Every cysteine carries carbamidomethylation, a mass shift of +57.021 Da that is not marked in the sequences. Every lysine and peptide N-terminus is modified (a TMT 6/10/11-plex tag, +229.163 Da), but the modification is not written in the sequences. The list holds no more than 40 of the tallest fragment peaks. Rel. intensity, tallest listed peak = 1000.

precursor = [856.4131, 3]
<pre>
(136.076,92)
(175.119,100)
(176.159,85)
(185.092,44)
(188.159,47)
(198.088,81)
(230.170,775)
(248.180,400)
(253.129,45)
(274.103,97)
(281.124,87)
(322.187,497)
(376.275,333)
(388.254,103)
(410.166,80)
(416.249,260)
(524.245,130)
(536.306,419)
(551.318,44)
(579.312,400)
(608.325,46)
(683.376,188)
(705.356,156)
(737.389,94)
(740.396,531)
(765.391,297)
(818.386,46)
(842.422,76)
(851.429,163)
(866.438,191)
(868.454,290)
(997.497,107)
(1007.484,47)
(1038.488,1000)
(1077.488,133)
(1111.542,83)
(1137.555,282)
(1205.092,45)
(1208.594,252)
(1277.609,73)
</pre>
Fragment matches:
136.076  imm Y
230.170  tag ion
274.103  internal-TGD
376.275  y1
388.254  a1
416.249  b1
536.306  y2
551.318  a2
579.312  b2
683.376  y3
740.396  y4
765.391  b3
851.429  y5-NH3
866.438  b4
868.454  y5
997.497  y6
1038.488  b6
1111.542  y7
1137.555  b7
1208.594  b8
Interpretation: WYWTGDVATM[+15.9949]NEQGFCK
Reliability: 90%
Other candidates: -
Elemental formula: C110[13C]8H169N25[15N]2O33S2; Precursor error: +5.8 ppm; Cleavages seen: 14 of 16; Source protein: Medium-chain acyl-CoA ligase ACSF2, mitochondrial (ACSF2, Q96CM8); Protein's organism: Homo sapiens

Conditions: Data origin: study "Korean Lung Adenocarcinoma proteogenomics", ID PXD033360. Sample: Homo sapiens. Recorded for this sample: material: lung tissue; clinical group: never-smoker lung adenocarcinoma without EGFR or ALK alteration; extract: tryptic peptides, high-pH reversed-phase fraction, global proteome; fraction: 12. Proteins were cut into peptides with trypsin. Instrument used: Q Exactive. Fragmentation used: HCD.